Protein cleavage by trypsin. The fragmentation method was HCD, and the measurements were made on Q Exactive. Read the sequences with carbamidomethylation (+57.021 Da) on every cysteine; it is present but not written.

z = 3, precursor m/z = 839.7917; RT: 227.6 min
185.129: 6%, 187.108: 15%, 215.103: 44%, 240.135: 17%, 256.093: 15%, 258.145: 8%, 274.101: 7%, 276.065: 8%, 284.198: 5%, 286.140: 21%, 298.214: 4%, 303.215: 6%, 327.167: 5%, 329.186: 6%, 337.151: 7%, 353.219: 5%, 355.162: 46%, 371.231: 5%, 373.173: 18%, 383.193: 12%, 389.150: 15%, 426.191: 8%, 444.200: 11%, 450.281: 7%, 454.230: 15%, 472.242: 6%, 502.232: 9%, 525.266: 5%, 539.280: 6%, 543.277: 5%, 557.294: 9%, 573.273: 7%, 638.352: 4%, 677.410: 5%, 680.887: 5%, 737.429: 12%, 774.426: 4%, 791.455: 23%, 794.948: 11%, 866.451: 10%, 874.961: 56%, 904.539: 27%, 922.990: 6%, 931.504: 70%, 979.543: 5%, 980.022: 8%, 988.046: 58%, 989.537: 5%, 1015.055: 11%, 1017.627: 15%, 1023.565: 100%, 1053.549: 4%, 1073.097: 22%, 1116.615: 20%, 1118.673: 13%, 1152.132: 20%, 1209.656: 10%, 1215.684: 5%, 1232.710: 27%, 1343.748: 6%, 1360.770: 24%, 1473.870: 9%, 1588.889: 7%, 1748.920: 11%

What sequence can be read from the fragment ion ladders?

A precursor at m/z 839.7917 with charge 3+ means a neutral mass of 2516.353 Da.

y series from the C-terminal end, starting value H2O + H+ (19.018):
y2 303.215: +284.197 = possibly K + R (order not shown)
y3 450.281: +147.066 = F
y5 677.410: +227.129 = possibly A + R, or L/I + N, or Q + V (order not shown)
y6 791.455: +114.045 = N
y7 904.539: +113.084 = L/I
y8 1017.627: +113.088 = L/I
y9 1118.673: +101.046 = T
y10 1232.710: +114.037 = N
y11 1360.770: +128.060 = Q
y12 1473.870: +113.100 = L/I
y13 1588.889: +115.019 = D
y14 1748.920: +160.031 = C(+57.02)
Gap between the last y ion and the whole peptide (MH+): 768.44 = a stretch that the mass alone does not identify

b series, read from the N-terminus, starting from a proton (1.007):
b2 215.103: +214.096 = possibly D + V (order not shown)
b3 286.140: +71.037 = A
b4 373.173: +87.033 = S
b5 472.242: +99.069 = V
b6 543.277: +71.035 = A

Given the precursor mass, the b ion at 543.277 and the y ion at 1748.920 break bonds that are 226.17 apart: tentatively L/I + L/I

That gives [gap 214.096]ASVA[gap 226.17]CDLQNTLLN[gap 227.129]F[gap 284.197]; these steps do not settle the rest. Mass does not tell L from I, so L stands for either.

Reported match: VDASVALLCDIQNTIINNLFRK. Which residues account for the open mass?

Gap 214.096 -> VD (214.095)
Gap 226.17 -> LL (226.168)
Gap 227.129 -> NL (227.127)
Gap 284.197 -> RK (284.196)
Peptide mass: 2516.342 Da (calculated).

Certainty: 0.99
Peak identities: int. AL 185.129, a2 187.108, b2 215.103, a3 258.145, int. CD 276.065, int. VAL 284.198, b3 286.140, int. ALL 298.214, y2 303.215, int. NTI 329.186, b4-H2O 355.162, int. SVAL 371.231, b4 373.173, int. LCD 389.150, y3 450.281, b5-H2O 454.230, b5 472.242, int. LLCD 502.232, b6-H2O 525.266, b6 543.277, b7-H2O 638.352, y5 677.410, y11 2+ 680.887, y12 2+ 737.429, y6-NH3 774.426, y6 791.455, y13 2+ 794.948, y14-NH3 2+ 866.451, y14 2+ 874.961, y7 904.539, y15-NH3 2+ 922.990, y15 2+ 931.504, y16-NH3 2+ 979.543, y16 2+ 988.046, y17-NH3 2+ 1015.055, y8 1017.627, y17 2+ 1023.565, y18 2+ 1073.097, y19 2+ 1116.615, y9 1118.673, y20 2+ 1152.132, y21 2+ 1209.656, y10-NH3 1215.684, y10 1232.710, y11-NH3 1343.748, y11 1360.770, y12 1473.870, y13 1588.889, y14 1748.920